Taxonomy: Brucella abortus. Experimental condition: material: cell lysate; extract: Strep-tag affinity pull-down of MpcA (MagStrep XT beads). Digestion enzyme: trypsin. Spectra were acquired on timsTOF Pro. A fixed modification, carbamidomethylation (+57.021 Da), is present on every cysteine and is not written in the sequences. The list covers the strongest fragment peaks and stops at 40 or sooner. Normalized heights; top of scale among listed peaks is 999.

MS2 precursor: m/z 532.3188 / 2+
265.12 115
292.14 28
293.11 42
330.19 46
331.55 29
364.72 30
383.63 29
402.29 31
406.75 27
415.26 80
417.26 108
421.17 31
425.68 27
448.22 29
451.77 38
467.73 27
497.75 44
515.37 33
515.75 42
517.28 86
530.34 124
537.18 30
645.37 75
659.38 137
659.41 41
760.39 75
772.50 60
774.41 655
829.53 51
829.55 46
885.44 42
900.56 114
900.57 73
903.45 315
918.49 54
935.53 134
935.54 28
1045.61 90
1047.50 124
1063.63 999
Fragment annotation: [(402.29, "y(3)"), (515.37, "y(4)"), (772.50, "y(6)"), (829.53, "y(7)"), (415.26, "y(7)(2+)"), (900.56, "y(8)"), (421.17, "b(4)"), (406.75, "y(7)-17(2+)"), (1063.63, "p")]
Peptide call: YAGEKIVRK, probability 90%
Mods: none
Elemental formula: C48H82N14O13
Calculated monoisotopic mass: 1062.6186 Da
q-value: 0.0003
Protein's organism: Brucella abortus